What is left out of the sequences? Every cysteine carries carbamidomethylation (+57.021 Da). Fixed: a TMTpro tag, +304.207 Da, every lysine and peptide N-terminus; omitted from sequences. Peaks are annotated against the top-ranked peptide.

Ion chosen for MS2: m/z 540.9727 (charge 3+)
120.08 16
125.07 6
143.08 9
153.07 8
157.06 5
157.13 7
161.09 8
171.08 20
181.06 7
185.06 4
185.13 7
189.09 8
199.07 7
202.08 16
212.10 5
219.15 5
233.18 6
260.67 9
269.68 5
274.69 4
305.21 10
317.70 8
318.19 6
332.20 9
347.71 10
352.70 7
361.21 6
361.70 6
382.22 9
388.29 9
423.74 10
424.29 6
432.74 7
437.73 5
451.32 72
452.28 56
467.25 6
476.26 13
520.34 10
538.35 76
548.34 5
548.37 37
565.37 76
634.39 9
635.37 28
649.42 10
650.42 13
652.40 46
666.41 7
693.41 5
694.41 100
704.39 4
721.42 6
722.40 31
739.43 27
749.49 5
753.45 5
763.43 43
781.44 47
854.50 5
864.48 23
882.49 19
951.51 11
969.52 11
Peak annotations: 451.32: y1 +K, 538.35: y2 +S, 269.68: y2 2+, 652.40: y3 +N, 739.43: y4 +S, 452.28: b1 +F, 565.37: b2 +L, 694.41: b3 +E, 781.44: b4 +S, 882.49: b5 +T, 969.52: b6 +S, 520.34: y2-H2O, 260.67: y2-H2O 2+, 634.39: y3-H2O, 635.37: y3-NH3, 317.70: y3-H2O 2+, 318.19: y3-NH3 2+, 721.42: y4-H2O, 722.40: y4-NH3, 361.21: y4-H2O 2+, 361.70: y4-NH3 2+, 763.43: b4-H2O, 864.48: b5-H2O, 951.51: b6-H2O, 424.29: a1, 666.41: a3, 753.45: a4, 854.50: a5, 161.09: internal ST-CO, 171.08: internal ST-H2O, 189.09: internal ST, 202.08: internal SN, 120.08: imm F, 305.21: whole tag
Possible peptides:
1. FLESTSNSK | 99%
Mods: only the fixed ones | Chemical formula: C59[13C]14H119N13[15N]4O23 | Monoisotopic mass: 1619.9016 Da | Precursor error: -3.3 ppm | Share of listed intensity explained: 77% | Organism: Mus musculus | Precursor neutral mass: 1619.896 Da | Order not shown by the fragments: none

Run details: The sample derives from Mus musculus. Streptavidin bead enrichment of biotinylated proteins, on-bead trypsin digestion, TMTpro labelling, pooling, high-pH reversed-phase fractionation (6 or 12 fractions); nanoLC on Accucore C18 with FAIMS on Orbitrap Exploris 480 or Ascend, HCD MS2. Proteolysis was carried out with trypsin. Peptides were fragmented with HCD.